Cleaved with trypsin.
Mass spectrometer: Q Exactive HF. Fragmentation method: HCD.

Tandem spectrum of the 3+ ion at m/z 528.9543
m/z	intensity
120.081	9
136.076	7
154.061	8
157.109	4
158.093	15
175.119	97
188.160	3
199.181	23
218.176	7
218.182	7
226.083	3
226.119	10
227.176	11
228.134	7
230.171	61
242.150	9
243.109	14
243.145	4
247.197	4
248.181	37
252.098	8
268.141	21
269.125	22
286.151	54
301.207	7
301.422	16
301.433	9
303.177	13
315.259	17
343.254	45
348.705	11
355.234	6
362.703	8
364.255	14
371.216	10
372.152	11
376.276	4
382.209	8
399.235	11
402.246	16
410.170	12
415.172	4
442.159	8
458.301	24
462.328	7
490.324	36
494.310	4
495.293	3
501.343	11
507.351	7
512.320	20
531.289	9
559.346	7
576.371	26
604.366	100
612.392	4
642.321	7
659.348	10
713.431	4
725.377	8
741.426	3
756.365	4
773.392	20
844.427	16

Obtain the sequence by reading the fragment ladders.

The neutral mass is 1583.841 Da for the 3+ precursor at m/z 528.9543.

Here is the y series, read from the C-terminus and starting from water plus a proton (19.018):
y1 175.119: +156.101 = R
y2 303.177: +128.058 = Q
y3 402.246: +99.069 = V
y4 531.289: +129.043 = E
y5 659.348: +128.059 = Q
y6 773.392: +114.044 = N
y7 844.427: +71.035 = A
Beyond the last y ion, up to the whole peptide (MH+): 740.42 = a stretch of undetermined residues

We read the b series from the N-terminus, starting from a proton (1.007):
b1 343.254: +342.247 = L/I with the terminal +229.16
b2 490.324: +147.070 = F
b3 604.366: +114.042 = N
b4 741.426: +137.060 = H

The peptide comes out as (+229.16)-LFNHANQEVQR, calculated mass 1583.837 Da. The masses do not tell L from I, so that choice is not read from the ladders.

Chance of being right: 99%
Identified fragments: immonium F (120.081), y1-H2O (157.109), y1-NH3 (158.093), y1 (175.119), int. VQ (228.134), tag ion (230.171), int. NQ (243.109), y2-NH3 (286.151), y2 (303.177), a1 (315.259), b1 (343.254), b4-NH3++ (362.703), b4++ (371.216), int. NQE (372.152), y3 (402.246), a2 (462.328), b2 (490.324), y4 (531.289), a3 (576.371), b3 (604.366), y5-NH3 (642.321), y5 (659.348), a4 (713.431), b4 (741.426), y6-NH3 (756.365), y6 (773.392), y7 (844.427)